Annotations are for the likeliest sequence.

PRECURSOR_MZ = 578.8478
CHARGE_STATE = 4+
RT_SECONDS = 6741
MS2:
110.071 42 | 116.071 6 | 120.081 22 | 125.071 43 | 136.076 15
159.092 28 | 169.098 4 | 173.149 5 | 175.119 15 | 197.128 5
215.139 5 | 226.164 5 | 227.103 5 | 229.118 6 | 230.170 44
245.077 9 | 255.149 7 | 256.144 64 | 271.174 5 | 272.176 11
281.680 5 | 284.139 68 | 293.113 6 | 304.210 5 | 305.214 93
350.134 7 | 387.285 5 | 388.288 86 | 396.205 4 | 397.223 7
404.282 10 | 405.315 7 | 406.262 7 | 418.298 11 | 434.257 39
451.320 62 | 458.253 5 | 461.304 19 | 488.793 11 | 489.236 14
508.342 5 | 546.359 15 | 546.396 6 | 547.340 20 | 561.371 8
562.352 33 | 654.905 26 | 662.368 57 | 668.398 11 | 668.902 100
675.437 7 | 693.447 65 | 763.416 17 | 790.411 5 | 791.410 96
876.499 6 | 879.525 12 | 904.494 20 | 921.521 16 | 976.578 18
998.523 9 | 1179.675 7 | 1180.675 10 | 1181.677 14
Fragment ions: y(1)+ 451.32, y(1)++ 226.16, y(3)+ 693.45, y(4)+ 879.53, y(5)+ 976.58, y(5)++ 488.79, b(1)+ 434.26, b(2)+ 547.34, b(3)+ 662.37, b(4)+ 791.41, b(5)+ 904.49, b(6)++ 668.90, y(2)-H2O+ 562.35, y(2)-H2O++ 281.68, y(3)-H2O+ 675.44, a(1)+ 406.26, a(4)+ 763.42, a(5)+ 876.50, internal LD 229.12, internal DE 245.08, internal PW-CO 256.14, internal PW 284.14, internal PWI 397.22, internal LK(tmtpro) 546.40, imm. W 159.09, whole tag 305.21
Leading candidate: (tmtpro)-ELDELK(tmtpro)PWIEK(tmtpro) (prob. 99%)
Calculated monoisotopic mass: 2311.3609 Da | Explained intensity: 61% | Bonds covered: 9 of 10 | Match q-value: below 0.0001 | Protein match: U4/U6 small nuclear ribonucleoprotein Prp3 (PRPF3, O43395) | Position in protein: 7-17 | Taxon: Homo sapiens | Measured neutral mass: 2311.362 Da | Residues the ladder does not order: I9-E10

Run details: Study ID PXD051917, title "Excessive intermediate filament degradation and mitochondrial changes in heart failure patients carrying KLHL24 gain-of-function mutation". The sample was taken from Homo sapiens. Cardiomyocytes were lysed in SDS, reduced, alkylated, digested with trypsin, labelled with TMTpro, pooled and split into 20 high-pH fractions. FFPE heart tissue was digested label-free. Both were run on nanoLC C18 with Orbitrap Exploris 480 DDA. Peptides were produced with trypsin as the protease. Mass spectrometer: Orbitrap Exploris 480. Fragmentation method: HCD.